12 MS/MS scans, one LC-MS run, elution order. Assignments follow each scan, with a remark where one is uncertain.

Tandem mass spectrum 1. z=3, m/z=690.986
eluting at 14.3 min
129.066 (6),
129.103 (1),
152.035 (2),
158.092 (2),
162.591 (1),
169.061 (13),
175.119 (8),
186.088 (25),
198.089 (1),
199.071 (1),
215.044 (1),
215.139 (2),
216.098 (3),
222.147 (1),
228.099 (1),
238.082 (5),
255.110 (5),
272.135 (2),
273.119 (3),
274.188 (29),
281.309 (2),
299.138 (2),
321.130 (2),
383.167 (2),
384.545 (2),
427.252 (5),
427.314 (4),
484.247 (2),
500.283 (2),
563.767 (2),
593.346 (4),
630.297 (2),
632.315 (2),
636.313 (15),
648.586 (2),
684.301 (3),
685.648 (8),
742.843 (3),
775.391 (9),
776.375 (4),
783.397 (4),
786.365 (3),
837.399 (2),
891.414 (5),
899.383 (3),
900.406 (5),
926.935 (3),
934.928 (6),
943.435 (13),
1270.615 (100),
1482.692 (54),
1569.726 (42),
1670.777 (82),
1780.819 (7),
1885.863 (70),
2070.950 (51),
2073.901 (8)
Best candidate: GQSQTSPDHRSDTSSPEVR (prob. 0.99)
Bond coverage: 10 of 18 | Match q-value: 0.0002
Assignments:
158.092  a2
169.061  b2-17
175.119  y1
186.088  b2
198.089  QS-18 internal
216.098  QS internal
255.110  b3-18
273.119  b3
274.188  y2
383.167  b4-18
500.283  y4
775.391  y7
891.414  y16-17^2+
899.383  b17^2+
934.928  y17-17^2+
943.435  y17^2+
1270.615  y11
1482.692  y13
1569.726  y14
1670.777  y15
1780.819  y16-18
1885.863  y17
2070.950  precursor

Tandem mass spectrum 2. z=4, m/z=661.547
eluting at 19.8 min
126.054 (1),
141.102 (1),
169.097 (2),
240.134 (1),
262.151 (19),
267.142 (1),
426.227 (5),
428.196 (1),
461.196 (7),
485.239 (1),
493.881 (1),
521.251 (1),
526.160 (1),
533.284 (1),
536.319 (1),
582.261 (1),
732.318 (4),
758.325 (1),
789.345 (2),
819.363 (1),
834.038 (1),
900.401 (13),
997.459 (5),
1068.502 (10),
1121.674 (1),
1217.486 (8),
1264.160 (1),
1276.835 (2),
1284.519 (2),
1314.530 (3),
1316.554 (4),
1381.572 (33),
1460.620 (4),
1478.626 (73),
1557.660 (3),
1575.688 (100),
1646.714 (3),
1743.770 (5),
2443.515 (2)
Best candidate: SGDGSEKAPAPAPPPSGSTSC[+57.0215]GDRDSR (prob. 0.90)
Bond coverage: 9 of 26 | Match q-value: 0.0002
Assignments:
141.102  AP-28 internal
169.097  AP internal
240.134  APA internal
262.151  y2
267.142  y4^2+
461.196  y13^3+
533.284  y4
732.318  b8
900.401  b10
997.459  b11
1068.502  b12
1284.519  y12
1381.572  y13
1460.620  y14-18
1478.626  y14
1557.660  y15-18
1575.688  y15
1646.714  y16
1743.770  y17

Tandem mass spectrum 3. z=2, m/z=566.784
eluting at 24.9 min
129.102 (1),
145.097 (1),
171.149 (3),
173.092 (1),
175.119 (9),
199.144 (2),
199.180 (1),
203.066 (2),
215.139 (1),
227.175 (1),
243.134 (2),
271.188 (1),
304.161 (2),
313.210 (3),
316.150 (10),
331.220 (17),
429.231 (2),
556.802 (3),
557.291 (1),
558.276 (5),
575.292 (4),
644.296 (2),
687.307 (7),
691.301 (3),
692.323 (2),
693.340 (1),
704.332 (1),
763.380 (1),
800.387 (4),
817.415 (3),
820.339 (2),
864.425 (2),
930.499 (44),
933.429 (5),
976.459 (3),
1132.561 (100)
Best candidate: SDLLEEDRR (prob. 0.99)
Bond coverage: 6 of 8 | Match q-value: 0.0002
Assignments:
175.119  y1
199.180  LL-28 internal
203.066  b2
215.139  LE-28 internal
227.175  LL internal
243.134  LE internal
313.210  y2-18
316.150  b3
331.220  y2
429.231  b4
558.276  b5
575.292  y4
704.332  y5
800.387  y6-17
817.415  y6
930.499  y7
1132.561  precursor

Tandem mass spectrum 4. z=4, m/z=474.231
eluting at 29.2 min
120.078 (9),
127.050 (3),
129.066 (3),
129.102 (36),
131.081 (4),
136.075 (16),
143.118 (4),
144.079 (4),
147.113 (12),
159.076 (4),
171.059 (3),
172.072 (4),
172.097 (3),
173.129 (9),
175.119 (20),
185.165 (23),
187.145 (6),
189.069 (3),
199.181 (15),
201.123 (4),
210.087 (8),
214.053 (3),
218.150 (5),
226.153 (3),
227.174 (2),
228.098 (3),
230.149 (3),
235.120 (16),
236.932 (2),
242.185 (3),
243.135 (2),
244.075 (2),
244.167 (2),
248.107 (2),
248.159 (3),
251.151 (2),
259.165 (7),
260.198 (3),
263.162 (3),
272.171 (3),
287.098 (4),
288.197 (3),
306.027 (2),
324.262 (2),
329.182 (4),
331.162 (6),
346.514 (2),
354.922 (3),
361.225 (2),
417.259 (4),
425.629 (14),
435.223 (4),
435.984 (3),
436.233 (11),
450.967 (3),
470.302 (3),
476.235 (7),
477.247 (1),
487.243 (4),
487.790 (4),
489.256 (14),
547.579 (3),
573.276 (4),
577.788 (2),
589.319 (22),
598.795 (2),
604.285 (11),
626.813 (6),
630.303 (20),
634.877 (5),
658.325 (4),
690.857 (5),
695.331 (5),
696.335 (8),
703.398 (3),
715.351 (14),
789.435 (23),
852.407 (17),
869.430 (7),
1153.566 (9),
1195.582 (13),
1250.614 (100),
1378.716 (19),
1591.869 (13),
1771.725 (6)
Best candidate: none found

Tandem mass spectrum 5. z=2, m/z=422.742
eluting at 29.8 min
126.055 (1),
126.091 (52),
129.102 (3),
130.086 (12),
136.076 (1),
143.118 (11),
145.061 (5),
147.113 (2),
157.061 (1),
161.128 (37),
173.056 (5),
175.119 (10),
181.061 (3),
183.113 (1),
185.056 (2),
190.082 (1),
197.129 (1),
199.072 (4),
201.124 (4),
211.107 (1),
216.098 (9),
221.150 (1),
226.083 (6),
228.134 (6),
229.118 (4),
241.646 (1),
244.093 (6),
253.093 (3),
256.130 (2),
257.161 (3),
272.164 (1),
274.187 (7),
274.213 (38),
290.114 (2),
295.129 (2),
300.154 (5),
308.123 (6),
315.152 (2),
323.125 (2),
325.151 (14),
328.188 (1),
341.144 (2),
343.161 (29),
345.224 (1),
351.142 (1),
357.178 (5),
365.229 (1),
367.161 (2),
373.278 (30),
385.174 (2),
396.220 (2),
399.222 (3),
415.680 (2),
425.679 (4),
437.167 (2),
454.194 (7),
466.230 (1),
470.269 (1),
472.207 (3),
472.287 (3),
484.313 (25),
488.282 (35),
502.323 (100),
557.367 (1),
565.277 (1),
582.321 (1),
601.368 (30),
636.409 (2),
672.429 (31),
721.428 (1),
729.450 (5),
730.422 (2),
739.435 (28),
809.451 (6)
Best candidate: NEVELLK (prob. 0.95)
Bond coverage: 4 of 6 | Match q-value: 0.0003
Assignments:
129.102  y1-18
130.086  y1-17
147.113  y1
216.098  a2
226.083  b2-18
244.093  b2
325.151  b3-18
343.161  b3
373.278  y3
454.194  b4-18
472.207  b4
484.313  y4-18
502.323  y4

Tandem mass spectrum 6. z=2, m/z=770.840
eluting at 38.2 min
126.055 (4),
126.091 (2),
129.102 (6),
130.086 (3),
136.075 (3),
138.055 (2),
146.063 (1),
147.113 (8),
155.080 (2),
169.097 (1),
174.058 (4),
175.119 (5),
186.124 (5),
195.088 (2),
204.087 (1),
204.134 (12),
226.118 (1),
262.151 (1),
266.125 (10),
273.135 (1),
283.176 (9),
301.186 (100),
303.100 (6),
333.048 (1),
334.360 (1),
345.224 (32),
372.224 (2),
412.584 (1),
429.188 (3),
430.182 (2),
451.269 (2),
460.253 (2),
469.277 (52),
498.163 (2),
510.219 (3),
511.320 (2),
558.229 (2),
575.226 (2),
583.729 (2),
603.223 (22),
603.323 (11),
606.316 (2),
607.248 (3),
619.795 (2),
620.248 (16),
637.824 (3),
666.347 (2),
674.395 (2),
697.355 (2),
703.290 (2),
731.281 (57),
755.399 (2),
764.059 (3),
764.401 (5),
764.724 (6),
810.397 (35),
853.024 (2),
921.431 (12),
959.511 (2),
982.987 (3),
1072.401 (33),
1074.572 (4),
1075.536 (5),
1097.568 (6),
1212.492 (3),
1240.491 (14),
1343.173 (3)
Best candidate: [+42.0106]-MEYHQPEDPAPGK (prob. 0.99)
Bond coverage: 9 of 12 | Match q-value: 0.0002
Assignments:
129.102  y1-18
130.086  y1-17
136.075  immonium Y
146.063  a1
147.113  y1
155.080  PG internal
169.097  PA internal
174.058  b1
186.124  y2-18
204.134  y2
226.118  QP internal
266.125  HQ internal
283.176  y3-18
301.186  y3
303.100  b2
372.224  y4
429.188  YHQ internal
469.277  y5
510.219  PEDPA internal
558.229  EYHQ internal
575.226  a4
603.223  b4
619.795  y11^2+
703.290  a5
731.281  b5
810.397  y8
921.431  y9-17
1072.401  b8
1212.492  a10
1240.491  b10

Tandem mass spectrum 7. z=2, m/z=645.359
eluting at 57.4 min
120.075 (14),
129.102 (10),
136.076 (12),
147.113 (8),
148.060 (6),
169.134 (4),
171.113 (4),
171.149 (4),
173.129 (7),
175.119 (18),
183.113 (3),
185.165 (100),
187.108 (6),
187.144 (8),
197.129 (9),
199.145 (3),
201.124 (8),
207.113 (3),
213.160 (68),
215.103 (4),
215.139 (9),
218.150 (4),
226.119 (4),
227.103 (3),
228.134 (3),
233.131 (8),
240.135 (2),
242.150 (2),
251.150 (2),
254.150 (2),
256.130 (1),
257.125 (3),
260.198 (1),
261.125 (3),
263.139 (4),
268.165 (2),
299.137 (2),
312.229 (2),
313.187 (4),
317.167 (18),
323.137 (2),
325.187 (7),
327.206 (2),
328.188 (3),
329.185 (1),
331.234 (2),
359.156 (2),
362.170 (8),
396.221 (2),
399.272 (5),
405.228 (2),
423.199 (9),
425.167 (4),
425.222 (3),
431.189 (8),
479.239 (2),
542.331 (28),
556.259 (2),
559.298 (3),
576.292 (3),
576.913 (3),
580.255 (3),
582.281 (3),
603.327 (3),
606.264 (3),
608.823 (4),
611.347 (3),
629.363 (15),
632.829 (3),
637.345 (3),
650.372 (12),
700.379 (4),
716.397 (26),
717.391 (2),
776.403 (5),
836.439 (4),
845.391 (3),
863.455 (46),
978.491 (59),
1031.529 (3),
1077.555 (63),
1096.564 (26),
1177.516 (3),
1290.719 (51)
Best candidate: VIVDFSSPNIAK (prob. 0.99)
Bond coverage: 9 of 11 | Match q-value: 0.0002
Assignments:
129.102  y1-18
147.113  y1
185.165  a2
187.108  VD-28 internal
201.124  y2-17
213.160  b2
215.103  VD internal
218.150  y2
228.134  NI internal
299.137  SPN internal
312.229  b3
325.187  PNI internal
328.188  IVD internal
331.234  y3
362.170  VDF internal
542.331  y5
611.347  y6-18
629.363  y6
716.397  y7
863.455  y8
978.491  y9
1077.555  y10

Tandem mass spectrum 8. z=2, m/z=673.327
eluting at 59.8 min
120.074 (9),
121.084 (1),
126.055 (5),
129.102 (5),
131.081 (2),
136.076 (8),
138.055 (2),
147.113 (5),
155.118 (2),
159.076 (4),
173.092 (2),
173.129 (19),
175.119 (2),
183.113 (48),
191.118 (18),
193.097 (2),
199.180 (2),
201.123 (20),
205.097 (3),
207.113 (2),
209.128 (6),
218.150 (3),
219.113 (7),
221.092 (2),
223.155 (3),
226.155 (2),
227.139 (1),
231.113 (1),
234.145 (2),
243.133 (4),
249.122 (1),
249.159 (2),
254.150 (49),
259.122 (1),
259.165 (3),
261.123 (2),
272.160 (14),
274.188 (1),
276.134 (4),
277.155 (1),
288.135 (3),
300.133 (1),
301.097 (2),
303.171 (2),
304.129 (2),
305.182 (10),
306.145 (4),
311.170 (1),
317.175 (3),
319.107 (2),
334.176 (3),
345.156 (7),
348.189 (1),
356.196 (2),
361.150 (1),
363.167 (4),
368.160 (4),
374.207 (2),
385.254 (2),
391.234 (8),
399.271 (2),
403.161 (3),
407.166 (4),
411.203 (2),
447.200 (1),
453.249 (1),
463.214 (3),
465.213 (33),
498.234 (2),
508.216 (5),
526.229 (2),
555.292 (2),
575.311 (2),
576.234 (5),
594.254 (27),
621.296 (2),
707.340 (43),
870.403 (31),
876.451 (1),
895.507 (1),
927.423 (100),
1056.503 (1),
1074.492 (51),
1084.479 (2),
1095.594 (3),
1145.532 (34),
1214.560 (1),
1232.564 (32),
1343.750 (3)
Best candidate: ISAFGYLEC[+57.0215]SAK (prob. 0.99)
Bond coverage: 11 of 11 | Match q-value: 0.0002
Assignments:
129.102  y1-18
131.081  SA-28 internal
136.076  immonium Y
147.113  y1
159.076  SA internal
173.129  a2
183.113  b2-18
191.118  AF-28 internal
193.097  GY-28 internal
201.123  b2
205.097  FG internal
218.150  y2
219.113  AF internal
221.092  GY internal
243.133  LE internal
249.159  YL-28 internal
254.150  b3-18
272.160  b3
276.134  AFG internal
277.155  YL internal
288.135  SAF-18 internal
301.097  C[+57.0215]SA-18 internal
305.182  y3
306.145  SAF internal
319.107  C[+57.0215]SA internal
334.176  GYL internal
363.167  SAFG internal
368.160  FGY internal
447.200  y4-18
465.213  y4
594.254  y5
707.340  y6
870.403  y7
927.423  y8
1074.492  y9
1145.532  y10
1214.560  y11-18
1232.564  y11

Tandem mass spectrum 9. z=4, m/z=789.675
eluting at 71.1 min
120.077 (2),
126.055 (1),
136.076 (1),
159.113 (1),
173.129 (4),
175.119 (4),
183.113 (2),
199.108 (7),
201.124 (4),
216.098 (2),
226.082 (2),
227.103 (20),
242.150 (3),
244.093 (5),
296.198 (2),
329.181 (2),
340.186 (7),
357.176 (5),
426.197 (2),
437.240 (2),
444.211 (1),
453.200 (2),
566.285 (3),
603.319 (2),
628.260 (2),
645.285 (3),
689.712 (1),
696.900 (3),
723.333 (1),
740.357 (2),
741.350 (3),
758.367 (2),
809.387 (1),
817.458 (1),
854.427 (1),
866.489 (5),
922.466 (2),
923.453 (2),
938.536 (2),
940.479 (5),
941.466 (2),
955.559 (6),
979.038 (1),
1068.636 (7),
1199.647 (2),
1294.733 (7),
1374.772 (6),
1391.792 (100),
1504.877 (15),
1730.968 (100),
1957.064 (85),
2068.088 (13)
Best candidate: NELSNSILSLQPEPEIPPELPPPRPHVR (prob. 0.99)
Bond coverage: 14 of 27 | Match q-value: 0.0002
Assignments:
173.129  LS-28 internal
175.119  y1
183.113  LS-18 internal
199.108  PE-28 internal
201.124  LS internal
216.098  a2
226.082  b2-18
227.103  PE internal
242.150  LQ internal
244.093  b2
329.181  a3
340.186  PEI internal
357.176  b3
426.197  b4-18
437.240  PEIP internal
444.211  b4
453.200  PEPE internal
566.285  PEPEI internal
628.260  b6-17
645.285  b6
740.357  b7-18
758.367  b7
817.458  y14^2+
854.427  b8-17
938.536  y8-17
940.479  b9-18
941.466  b9-17
955.559  y8
979.038  y17^2+
1068.636  y9
1294.733  y11
1374.772  y12-17
1391.792  y12
1504.877  y13
1730.968  y15
1957.064  y17
2068.088  y18-17

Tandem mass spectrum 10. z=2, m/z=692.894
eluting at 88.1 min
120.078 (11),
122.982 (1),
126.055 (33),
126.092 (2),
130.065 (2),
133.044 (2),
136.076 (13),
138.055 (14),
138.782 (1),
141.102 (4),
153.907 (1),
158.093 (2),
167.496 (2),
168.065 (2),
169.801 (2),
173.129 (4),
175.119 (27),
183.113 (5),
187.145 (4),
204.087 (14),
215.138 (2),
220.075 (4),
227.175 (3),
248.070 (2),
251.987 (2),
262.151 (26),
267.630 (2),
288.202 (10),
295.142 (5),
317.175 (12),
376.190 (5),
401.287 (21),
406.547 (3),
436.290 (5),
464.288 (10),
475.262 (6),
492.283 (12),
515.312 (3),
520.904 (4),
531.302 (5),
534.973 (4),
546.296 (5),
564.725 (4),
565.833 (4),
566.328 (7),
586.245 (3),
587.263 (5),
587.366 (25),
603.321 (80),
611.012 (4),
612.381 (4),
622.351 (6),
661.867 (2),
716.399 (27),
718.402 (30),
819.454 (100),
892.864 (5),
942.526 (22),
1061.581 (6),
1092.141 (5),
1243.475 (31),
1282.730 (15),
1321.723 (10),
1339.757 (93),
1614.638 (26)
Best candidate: unidentified

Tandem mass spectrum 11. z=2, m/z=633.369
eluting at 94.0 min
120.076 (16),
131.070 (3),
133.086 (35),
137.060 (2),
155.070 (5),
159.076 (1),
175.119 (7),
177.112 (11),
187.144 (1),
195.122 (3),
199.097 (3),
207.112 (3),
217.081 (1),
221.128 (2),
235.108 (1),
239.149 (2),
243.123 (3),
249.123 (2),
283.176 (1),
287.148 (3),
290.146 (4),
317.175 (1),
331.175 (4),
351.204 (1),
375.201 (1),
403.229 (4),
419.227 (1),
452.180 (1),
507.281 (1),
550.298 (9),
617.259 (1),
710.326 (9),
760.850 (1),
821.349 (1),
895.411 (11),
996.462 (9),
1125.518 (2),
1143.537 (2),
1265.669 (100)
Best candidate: none found
A peptide near this m/z would explain some peaks: FSESTTVFTGQC[+57.0215]FIDR [z=3] - y1 175.119, b2 235.108, y2 290.146, y3 403.229, y4 550.298, y5 710.326, y7 895.411, y8 996.462

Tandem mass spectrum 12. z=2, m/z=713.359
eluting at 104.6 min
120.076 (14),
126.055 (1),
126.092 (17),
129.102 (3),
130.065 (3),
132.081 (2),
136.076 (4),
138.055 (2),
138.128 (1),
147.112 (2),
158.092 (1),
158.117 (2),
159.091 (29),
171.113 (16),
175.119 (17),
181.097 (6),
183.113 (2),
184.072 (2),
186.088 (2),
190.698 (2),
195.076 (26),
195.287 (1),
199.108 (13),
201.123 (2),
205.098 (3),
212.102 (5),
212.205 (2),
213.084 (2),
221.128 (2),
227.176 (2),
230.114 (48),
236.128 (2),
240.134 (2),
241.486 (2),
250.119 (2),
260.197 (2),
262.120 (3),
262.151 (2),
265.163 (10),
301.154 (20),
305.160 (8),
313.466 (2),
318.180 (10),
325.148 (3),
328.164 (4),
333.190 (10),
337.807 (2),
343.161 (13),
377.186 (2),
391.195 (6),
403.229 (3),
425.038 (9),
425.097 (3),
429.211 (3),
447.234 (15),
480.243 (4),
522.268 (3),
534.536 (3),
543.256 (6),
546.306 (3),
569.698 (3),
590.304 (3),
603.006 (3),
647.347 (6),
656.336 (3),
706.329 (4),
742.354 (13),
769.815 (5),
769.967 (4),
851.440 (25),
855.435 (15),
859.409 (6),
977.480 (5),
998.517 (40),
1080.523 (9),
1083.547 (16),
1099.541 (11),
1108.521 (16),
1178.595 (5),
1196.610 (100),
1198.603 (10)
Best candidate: TQPTFGFTVNWK (prob. 0.99)
Bond coverage: 9 of 11 | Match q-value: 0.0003
Assignments:
129.102  y1-18
147.112  y1
159.091  immonium W
171.113  PT-28 internal
181.097  PT-18 internal
183.113  TV-18 internal
199.108  PT internal
201.123  TV internal
205.098  FG internal
212.102  b2-18
213.084  b2-17
230.114  b2
333.190  y2
447.234  y3
546.306  y4
590.304  y10-17^2+
647.347  y5
851.440  y7
998.517  y8
1099.541  y9
1178.595  y10-18
1196.610  y10

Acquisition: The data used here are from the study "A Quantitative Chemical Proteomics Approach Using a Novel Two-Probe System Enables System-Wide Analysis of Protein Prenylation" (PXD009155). The study's record names Homo sapiens and Mus musculus. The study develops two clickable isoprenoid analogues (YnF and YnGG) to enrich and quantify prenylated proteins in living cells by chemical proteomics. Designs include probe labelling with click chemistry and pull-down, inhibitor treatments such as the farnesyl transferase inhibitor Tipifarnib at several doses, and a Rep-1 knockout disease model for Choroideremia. The protein sample was treated with trypsin for digestion. Acquisition instrument: Q Exactive.